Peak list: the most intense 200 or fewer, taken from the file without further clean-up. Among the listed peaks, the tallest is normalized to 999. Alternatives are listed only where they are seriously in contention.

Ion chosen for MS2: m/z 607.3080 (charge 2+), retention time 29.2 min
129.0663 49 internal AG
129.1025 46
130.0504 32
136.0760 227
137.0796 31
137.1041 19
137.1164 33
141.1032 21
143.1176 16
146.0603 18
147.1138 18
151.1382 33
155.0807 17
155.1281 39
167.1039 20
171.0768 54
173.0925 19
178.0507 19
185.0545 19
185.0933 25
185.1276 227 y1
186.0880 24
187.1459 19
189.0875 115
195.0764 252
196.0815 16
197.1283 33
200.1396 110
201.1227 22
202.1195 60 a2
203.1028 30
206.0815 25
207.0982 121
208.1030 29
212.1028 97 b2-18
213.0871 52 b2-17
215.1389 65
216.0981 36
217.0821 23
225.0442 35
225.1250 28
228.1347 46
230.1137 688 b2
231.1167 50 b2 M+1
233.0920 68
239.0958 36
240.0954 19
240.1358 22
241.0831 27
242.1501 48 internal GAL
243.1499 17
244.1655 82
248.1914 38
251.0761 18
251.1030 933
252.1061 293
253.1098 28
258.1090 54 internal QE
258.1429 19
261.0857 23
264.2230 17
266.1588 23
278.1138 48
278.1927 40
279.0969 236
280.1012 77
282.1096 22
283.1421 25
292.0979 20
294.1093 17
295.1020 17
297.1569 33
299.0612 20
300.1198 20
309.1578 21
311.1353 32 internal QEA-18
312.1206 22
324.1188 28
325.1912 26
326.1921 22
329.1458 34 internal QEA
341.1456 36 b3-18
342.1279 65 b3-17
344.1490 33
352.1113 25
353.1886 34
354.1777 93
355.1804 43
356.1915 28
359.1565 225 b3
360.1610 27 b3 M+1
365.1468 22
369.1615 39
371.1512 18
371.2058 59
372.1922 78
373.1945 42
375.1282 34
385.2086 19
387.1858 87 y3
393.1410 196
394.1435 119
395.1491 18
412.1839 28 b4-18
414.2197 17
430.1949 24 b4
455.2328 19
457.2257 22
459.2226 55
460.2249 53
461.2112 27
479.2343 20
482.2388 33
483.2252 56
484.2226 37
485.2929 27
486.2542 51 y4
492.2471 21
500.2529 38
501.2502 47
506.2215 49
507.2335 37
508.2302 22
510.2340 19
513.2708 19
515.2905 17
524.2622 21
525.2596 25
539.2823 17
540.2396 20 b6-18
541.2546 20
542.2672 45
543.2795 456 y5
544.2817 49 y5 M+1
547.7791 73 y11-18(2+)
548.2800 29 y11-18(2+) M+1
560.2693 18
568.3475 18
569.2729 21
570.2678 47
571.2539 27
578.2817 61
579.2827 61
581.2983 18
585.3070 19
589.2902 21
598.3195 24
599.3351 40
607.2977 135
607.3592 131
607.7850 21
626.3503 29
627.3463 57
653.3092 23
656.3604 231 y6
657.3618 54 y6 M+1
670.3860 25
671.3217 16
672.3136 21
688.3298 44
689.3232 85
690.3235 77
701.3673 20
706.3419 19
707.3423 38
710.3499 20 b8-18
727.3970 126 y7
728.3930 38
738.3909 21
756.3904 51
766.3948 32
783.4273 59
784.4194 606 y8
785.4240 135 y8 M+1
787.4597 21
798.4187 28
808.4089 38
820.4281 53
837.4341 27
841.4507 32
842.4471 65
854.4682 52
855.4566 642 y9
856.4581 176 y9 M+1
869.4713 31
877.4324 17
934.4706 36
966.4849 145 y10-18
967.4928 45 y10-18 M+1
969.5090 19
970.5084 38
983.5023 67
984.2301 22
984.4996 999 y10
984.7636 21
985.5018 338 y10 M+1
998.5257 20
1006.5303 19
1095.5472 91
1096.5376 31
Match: TQEAGALGVSDR[Label:13C(6)15N(4)] (very high)
Mods: a heavy SILAC label on R12; Elemental formula: C42[13C]6H82N12[15N]4O20; Calculated mass: 1212.5974 Da; Mass error: +3.3 ppm; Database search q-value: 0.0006; Protein's organism: Homo sapiens; Measured neutral mass: 1212.601 Da; Residues the ladder does not order: T1-Q2, S10-D11

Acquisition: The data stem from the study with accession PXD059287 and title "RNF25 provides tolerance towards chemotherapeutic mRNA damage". The sample was taken from Homo sapiens. The sample: strain: HAP1; material: cells; dose: 5 µM; time: 4 hours; extract: diGly (ubiquitin remnant) peptide enrichment. Peptides were generated by digestion with trypsin. These are HCD spectra acquired on Q Exactive Plus.